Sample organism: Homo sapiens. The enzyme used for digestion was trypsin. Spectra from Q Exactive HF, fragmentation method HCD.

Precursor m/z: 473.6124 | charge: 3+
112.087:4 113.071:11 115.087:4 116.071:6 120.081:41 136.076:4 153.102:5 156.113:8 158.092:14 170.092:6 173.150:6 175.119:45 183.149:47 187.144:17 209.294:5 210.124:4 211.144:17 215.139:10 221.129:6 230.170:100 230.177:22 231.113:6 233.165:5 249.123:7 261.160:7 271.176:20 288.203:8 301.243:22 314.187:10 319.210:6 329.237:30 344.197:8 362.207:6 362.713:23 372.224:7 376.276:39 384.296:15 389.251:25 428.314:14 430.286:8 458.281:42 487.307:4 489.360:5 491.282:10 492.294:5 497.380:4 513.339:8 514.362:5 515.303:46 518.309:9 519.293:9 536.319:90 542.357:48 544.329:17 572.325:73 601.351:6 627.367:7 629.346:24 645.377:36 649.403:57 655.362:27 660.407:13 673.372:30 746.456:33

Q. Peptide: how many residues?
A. The peptide is 11 residues long.

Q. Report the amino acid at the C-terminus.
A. The residue is arginine (R).

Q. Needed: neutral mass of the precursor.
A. That works out to 1417.815 Da: (m/z − 1.00728) × 3.

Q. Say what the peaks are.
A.
175.119 y1
288.203 y2
389.251 y3
536.319 y4
649.403 y5
746.456 y6
329.237 b1
458.281 b2
515.303 b3
572.325 b4
673.372 b5
158.092 y1-NH3
271.176 y2-NH3
372.224 y3-NH3
518.309 y4-H2O
519.293 y4-NH3
655.362 b5-H2O
301.243 a1
430.286 a2
487.307 a3
544.329 a4
645.377 a5
183.149 internal PL-CO
187.144 internal TL-CO
211.144 internal PL
215.139 internal TL
221.129 internal FT-CO
231.113 internal FT-H2O
233.165 internal LF-CO
249.123 internal FT
261.160 internal LF
344.197 internal LFT-H2O
362.207 internal LFT
112.087 imm R-NH3
120.081 imm F
230.170 cleaved tag

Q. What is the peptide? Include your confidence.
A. [TMT6plex]-VEGGTPLFTLR 99%